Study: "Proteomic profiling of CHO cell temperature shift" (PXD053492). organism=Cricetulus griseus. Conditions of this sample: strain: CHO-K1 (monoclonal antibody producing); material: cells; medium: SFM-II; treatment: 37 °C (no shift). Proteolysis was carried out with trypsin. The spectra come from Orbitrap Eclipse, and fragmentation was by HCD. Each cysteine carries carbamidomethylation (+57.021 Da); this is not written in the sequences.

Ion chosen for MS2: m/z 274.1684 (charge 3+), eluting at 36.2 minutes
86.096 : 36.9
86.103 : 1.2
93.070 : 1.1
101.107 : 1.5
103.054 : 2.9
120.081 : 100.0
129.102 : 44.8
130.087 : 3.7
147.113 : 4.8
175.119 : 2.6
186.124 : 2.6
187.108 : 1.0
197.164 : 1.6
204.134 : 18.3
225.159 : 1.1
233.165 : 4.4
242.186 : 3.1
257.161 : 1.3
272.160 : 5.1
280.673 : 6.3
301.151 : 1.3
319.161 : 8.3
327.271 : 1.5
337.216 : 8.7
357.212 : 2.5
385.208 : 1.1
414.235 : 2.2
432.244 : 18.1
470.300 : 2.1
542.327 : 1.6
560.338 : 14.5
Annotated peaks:
y1 147.11
y2 204.13
y3 319.16
y4 432.24
y5 560.34
y5^2+ 280.67
y6^2+ 337.22
y1-H2O 129.10
y1-NH3 130.09
y2-NH3 187.11
y3-H2O 301.15
y4-H2O 414.24
y5-H2O 542.33
y5-NH3^2+ 272.16
b3-H2O^2+ 186.12
a2 233.17
internal-IK 242.19
internal-KID 357.21
internal-IKID 470.30
imm. L/I 86.10
imm. K 101.11
imm. F 120.08
Interpretation: FIKIDGK
Match probability: 99%
Could also be: none close
Calculated monoisotopic mass: 819.4854 Da | Mass error: -2.5 ppm | Bond coverage: 6 of 6 | Neutral mass: 819.483 Da